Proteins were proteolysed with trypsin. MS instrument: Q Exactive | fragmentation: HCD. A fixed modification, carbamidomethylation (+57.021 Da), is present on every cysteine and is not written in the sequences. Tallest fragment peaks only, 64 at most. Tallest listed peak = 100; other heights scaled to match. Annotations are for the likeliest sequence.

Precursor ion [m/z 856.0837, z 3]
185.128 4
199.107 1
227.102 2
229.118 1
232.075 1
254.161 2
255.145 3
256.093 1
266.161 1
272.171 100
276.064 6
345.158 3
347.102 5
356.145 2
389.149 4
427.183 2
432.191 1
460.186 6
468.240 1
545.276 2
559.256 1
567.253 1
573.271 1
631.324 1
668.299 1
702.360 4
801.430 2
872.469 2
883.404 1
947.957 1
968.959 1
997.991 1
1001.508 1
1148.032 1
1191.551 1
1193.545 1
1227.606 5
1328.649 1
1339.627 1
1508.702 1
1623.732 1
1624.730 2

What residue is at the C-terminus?
R, arginine.

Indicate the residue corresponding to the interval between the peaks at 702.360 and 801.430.
That is a gap of 99.070, so it matches valine (V) (residue mass 99.068).

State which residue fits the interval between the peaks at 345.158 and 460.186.
Observed difference: 115.028. Matching residue: aspartate (D). Residue mass: 115.027.

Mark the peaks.
272.17 y2, 631.32 y5, 702.36 y6, 801.43 y7, 872.47 y8, 1001.51 y9, 1227.61 y11, 1328.65 y12, 947.96 y17++, 1191.55 y21++, 185.13 b2, 345.16 b3, 460.19 b4, 573.27 b5, 1339.63 b12, 883.40 b16++, 1148.03 b21++, 254.16 y2-H2O, 255.15 y2-NH3, 432.19 a4, 545.28 a5, 199.11 TP internal, 227.10 PE internal, 229.12 DL internal, 232.08 AC internal, 266.16 HK internal, 276.06 CD internal, 347.10 ACD internal, 356.15 PEE internal, 389.15 CDL internal, 427.18 PEEA internal

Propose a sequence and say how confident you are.
IACDLVDEGHKTPEEAVAMIDPR
Match probability: 99%

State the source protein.
Pyruvate, phosphate dikinase (ppdK, A0AAQ2UFV3), residues 352 to 374.

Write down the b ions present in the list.
b2, b3, b4, b5, b12, b16 and b21.

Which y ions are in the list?
y2, y5, y6, y7, y8, y9, y11, y12, y17 and y21.